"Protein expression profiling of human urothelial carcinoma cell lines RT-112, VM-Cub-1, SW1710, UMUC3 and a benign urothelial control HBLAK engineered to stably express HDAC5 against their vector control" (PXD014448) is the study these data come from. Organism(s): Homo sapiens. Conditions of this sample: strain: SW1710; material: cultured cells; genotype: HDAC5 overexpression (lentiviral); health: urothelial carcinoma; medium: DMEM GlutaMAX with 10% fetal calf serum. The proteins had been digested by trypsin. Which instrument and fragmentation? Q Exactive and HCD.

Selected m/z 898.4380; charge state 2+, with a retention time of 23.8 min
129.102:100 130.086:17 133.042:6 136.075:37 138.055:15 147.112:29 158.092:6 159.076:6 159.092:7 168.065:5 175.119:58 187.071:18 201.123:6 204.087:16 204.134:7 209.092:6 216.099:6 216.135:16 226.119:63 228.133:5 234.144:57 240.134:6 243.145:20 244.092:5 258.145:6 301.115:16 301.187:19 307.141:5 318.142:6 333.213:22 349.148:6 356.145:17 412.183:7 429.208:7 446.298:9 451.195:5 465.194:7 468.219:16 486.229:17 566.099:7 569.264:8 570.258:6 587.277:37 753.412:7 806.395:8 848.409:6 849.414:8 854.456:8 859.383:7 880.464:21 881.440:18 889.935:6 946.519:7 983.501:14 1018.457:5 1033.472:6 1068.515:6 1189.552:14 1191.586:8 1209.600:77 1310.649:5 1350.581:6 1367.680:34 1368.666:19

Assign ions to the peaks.
129.102 = y1-H2O, 130.086 = y1-NH3, 136.075 = Y immonium, 147.112 = y1, 159.076 = a2, 187.071 = b2, 216.135 = y2-H2O, 234.144 = y2, 243.145 = internal-NK, 301.115 = b3, 333.213 = y3, 356.145 = internal-PEE, 412.183 = b4-NH3, 429.208 = b4, 446.298 = y4, 468.219 = b5-H2O, 486.229 = b5, 569.264 = b6-H2O, 587.277 = b6, 753.412 = y7, 854.456 = y8, 983.501 = y9, 1191.586 = y11-H2O, 1209.600 = y11, 1310.649 = y12, 1350.581 = b13, 1367.680 = y13

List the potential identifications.
DANKGTPEETGSYLVSK, very strong, 99%

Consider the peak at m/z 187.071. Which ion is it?
What appears at m/z 187.071 is b2, namely the first 2 residues (DA), charge 1+.

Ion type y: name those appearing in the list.
y1, y2, y3, y4, y7, y8, y9, y11, y12 and y13.

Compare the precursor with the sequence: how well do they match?
Error -1.2 ppm vs. calculated m/z 898.4391.

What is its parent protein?
Mucosa-associated lymphoid tissue lymphoma translocation protein 1 (MALT1, Q9UDY8), residues 645 to 661.